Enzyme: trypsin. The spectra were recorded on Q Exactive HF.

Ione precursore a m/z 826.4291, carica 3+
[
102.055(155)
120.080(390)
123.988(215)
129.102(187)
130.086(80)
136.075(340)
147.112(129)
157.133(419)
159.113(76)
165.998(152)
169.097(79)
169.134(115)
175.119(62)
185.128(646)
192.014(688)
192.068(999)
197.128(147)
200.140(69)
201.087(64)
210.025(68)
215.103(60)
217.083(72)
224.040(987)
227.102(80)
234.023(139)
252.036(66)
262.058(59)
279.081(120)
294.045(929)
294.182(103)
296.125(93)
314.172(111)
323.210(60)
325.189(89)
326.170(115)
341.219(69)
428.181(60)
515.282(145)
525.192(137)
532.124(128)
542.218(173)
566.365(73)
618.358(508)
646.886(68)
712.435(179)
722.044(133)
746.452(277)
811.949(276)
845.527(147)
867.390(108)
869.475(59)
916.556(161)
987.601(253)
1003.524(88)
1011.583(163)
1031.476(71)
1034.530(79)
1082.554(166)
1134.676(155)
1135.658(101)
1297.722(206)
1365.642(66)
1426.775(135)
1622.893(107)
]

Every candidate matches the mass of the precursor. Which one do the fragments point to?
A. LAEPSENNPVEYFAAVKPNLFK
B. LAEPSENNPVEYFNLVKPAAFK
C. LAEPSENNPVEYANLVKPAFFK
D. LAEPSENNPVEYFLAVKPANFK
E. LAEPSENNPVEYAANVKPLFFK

It is A, LAEPSENNPVEYFAAVKPNLFK.

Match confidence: very high
Ion assignments:
102.055	immonium E
120.080	immonium F
129.102	y(1)-H2O
130.086	y(1)-NH3
136.075	immonium Y
147.112	y(1)
157.133	a(2)
185.128	b(2)
294.182	y(2)
314.172	b(3)
325.189	int(PNL)
326.170	int(PVE)
542.218	int(PSENN)
618.358	y(5)
722.044	y(19)+++
746.452	y(6)
811.949	y(14)++
845.527	y(7)
916.556	y(8)
987.601	y(9)
1082.554	y(19)++
1134.676	y(10)
1297.722	y(11)
1426.775	y(12)
1622.893	y(14)